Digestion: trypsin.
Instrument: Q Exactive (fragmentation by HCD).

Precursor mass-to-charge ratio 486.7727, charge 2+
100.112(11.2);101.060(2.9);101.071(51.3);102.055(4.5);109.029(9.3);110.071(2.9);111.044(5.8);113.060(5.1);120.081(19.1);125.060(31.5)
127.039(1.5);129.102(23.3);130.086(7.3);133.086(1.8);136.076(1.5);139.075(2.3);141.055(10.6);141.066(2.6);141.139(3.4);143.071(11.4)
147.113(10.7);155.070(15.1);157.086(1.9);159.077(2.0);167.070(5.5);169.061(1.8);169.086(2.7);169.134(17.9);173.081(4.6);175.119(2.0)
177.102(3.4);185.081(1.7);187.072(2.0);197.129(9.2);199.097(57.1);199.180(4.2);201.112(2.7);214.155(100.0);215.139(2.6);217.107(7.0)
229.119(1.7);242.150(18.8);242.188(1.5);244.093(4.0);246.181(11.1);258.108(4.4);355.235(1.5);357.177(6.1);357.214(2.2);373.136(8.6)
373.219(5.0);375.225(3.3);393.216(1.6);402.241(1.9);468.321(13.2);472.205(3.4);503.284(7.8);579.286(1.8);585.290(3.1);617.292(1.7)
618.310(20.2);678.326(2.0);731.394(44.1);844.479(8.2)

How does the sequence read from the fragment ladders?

From precursor m/z 486.7727 and charge 2+, the neutral mass comes to 971.531 Da.

y series, read from the C-terminus, starting from water plus a proton (19.018):
y1 147.113: +128.095 = K
y2 246.181: +99.068 = V
y3 375.225: +129.044 = E
y4 503.284: +128.059 = Q
y5 618.310: +115.026 = D
y6 731.394: +113.084 = L/I
y7 844.479: +113.085 = L/I
Step from the last y ion to MH+: 128.06 = A with the terminal +57.02

b ladder from the N-terminus, baseline proton = 1.007:
b2 242.150: +241.143 = possibly L/I + Q
b3 355.235: +113.085 = L/I

The matched peptide reads (cam)-ALIDQEVK and has a calculated mass of 971.529 Da. These steps cannot tell L from I.

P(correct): 0.85
Assigned peaks: {"a1": 101.07, "immonium E": 102.06, "y1-18": 129.10, "y1-17": 130.09, "y1": 147.11, "a2": 214.16, "internal-ID": 229.12, "b2": 242.15, "internal-DQ": 244.09, "y2": 246.18, "internal-QE": 258.11, "b3": 355.24, "internal-IDQ": 357.18, "y3-18": 357.21, "internal-DQE": 373.14, "y3": 375.23, "internal-DQEV": 472.21, "y4": 503.28, "y5": 618.31, "y6": 731.39, "y7": 844.48}